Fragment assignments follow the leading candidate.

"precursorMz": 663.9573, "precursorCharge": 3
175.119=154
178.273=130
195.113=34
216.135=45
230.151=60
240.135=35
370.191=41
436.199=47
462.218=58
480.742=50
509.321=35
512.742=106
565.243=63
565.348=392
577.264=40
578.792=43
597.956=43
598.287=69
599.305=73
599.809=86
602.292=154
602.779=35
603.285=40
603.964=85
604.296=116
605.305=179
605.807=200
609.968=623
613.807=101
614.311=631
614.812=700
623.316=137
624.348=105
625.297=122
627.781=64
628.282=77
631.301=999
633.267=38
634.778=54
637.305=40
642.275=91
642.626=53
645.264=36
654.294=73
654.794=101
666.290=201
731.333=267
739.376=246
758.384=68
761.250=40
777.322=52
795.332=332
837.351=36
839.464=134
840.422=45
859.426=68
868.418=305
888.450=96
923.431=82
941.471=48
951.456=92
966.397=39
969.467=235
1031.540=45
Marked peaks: y1 +R (175.119) | y3 +NM(ox) (436.199) | y4 +E (565.243) | y5 +T (666.290) | y6 +E (795.332) | y7 +K (923.431) | y7^2 (462.218) | y8^2 +T (512.742) | y9^2 +E (577.264) | y10^2 +D (634.778) | b7 (837.351) | b8 +E (966.397) | y5-CH4SO (602.292) | y6-CH4SO (731.333) | y6-H2O (777.322) | y7-CH4SO (859.426) | y8-CH4SO^2 (480.742) | y10-CH4SO^2 (602.779) | b5-H3PO4 (509.321) | b6-H3PO4 (624.348) | b7-H3PO4 (739.376) | b7-H3PO4^2 (370.191) | b8-H3PO4 (868.418) | b9-H3PO4 (969.467) | b11-H3PO4^2 (613.807) | precursor-H3PO4^3 (631.301) | precursor-CH4SO^3 (642.626) | y10-CH4SO^2 13C (603.285)
Sequences that fit:
1. RVALS(ph)DDETKETENM(ox)R - 0.99
Modified residues: phosphorylation on S5 and oxidation on M15
Elemental formula: C75H129N24O35PS
Calculated mass: 1988.8511 Da
Error: -0.5 ppm
Bonds covered: 9 of 15
Order not shown by the fragments: R1-D6, N14-M15

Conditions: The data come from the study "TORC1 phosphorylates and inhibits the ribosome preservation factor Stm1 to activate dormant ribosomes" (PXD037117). The study covers Saccharomyces cerevisiae and Homo sapiens. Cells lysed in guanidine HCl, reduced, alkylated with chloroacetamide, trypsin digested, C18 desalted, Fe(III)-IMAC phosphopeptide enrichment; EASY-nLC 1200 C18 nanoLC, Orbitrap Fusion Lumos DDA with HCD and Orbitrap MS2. Recorded for this sample: extract: phosphopeptides (Fe(III)-IMAC enrichment). Tandem mass spectra were obtained on Orbitrap Fusion Lumos.